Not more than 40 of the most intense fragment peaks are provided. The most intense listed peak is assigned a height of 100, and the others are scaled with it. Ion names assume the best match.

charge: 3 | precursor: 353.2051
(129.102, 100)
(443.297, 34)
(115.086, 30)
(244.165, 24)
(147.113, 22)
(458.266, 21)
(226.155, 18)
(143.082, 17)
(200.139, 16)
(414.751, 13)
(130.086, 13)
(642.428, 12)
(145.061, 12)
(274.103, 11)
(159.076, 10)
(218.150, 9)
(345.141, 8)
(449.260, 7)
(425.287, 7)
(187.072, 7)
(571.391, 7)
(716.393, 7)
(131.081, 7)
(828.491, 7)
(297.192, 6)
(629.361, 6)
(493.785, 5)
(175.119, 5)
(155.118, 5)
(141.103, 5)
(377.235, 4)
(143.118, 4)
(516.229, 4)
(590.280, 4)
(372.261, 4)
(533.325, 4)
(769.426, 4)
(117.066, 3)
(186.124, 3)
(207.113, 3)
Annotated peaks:
147.11 y1 +K
218.15 y2 +A
443.30 y4 +PK
571.39 y5 +K
642.43 y6 +A
828.49 y8 +GE
414.75 y8(2+)
458.27 y9(2+) +S
493.79 y10(2+) +A
143.08 b2 +AA
129.10 y1-H2O
130.09 y1-NH3
200.14 y2-H2O
425.29 y4-H2O
377.24 y7-H2O(2+)
449.26 y9-H2O(2+)
115.09 a2
117.07 internal SG-CO
131.08 internal AS-CO
145.06 internal SG
159.08 internal AS
187.07 internal GE
226.16 internal KP
274.10 internal SGE
297.19 internal AKP
345.14 internal ASGE
Peptide call: AASGEAKPKAK
Posterior probability: 99%
Alternative assignments: n/a
Mods: none; Elemental formula: C45H80N14O15; Calculated mass: 1056.5928 Da; Precursor mass error: +0.7 ppm

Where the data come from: The sample was obtained from Homo sapiens. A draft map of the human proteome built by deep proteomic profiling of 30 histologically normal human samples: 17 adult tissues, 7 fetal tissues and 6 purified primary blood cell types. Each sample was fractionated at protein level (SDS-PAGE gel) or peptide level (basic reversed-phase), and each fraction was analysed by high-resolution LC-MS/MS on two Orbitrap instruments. Sample details: clinical group: histologically normal; time: adult; material: CD8+ T cells; extract: SDS-PAGE gel protein fractionation; method: gel fractionation, LTQ Orbitrap Elite; fraction: 18. The protease used was trypsin. The technique used to fragment the peptides was HCD.